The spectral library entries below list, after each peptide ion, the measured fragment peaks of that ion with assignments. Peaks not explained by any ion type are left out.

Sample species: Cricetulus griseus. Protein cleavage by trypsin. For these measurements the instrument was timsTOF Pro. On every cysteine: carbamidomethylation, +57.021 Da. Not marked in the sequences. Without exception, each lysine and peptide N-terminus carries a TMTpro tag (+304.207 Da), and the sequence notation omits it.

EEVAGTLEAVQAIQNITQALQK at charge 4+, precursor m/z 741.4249
228.13 : 18 (internal VAG)
313.19 : 29 (internal QAI)
451.32 : 40 (y1)
563.30 : 33 (b2)
579.38 : 61 (y2)
662.37 : 51 (b3)
692.46 : 36 (y3)
733.41 : 37 (b4)
763.50 : 42 (y4)
790.42 : 43 (b5)
891.48 : 100 (b6)
986.56 : 36 (b7-H2O)
992.61 : 26 (y6)
1133.60 : 35 (b8)
1204.63 : 32 (b9)
Confidence: 99%

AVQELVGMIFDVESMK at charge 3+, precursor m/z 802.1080
120.08 : 38 (imm. F)
451.32 : 20 (y1)
475.32 : 12 (b2)
582.36 : 17 (y2)
603.38 : 23 (b3)
669.39 : 39 (y3)
704.42 : 7 (a4)
732.42 : 100 (b4)
780.43 : 4 (y4-H2O)
798.43 : 40 (y4)
817.51 : 5 (a5)
845.50 : 59 (b5)
897.50 : 11 (y5)
944.57 : 37 (b6)
1001.59 : 56 (b7)
1012.53 : 14 (y6)
1132.63 : 10 (b8)
1159.60 : 11 (y7)
Confidence: 99%